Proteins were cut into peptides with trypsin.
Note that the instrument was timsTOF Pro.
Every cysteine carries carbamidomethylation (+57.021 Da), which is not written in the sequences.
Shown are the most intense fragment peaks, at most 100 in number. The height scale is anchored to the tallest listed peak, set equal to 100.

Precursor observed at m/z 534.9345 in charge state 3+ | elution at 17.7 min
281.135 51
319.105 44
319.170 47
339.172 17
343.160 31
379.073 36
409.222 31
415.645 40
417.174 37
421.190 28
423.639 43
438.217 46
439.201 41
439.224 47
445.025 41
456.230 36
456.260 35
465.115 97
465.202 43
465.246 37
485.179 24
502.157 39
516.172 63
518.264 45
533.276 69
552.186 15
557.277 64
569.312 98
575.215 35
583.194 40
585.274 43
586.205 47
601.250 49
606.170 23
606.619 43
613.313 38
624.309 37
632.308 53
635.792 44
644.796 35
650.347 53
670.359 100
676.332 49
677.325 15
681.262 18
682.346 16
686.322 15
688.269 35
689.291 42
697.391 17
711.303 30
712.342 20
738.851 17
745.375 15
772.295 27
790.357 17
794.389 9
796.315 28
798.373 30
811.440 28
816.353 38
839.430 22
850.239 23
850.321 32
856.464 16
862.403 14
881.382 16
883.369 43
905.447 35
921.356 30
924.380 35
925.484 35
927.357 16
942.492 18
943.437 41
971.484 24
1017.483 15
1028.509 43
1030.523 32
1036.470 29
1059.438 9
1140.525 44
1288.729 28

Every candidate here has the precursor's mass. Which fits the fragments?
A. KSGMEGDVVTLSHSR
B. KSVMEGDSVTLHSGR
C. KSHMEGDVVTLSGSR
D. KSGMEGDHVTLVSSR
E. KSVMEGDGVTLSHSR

KSVMEGDSVTLHSGR, option B.

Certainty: 99%
Peak assignments: 319.170 is y3, 456.230 is y4, 569.312 is y5, 670.359 is y6, 856.464 is y8, 971.484 is y9, 1028.509 is y10, 644.796 is y12^2, 632.308 is b6, 686.322 is b13^2, 438.217 is y4-H2O, 439.201 is y4-NH3, 839.430 is y8-NH3, 1140.525 is y11-NH3, 635.792 is y12-H2O^2, 557.277 is b5-H2O, 816.353 is b8-H2O, 677.325 is b13-H2O^2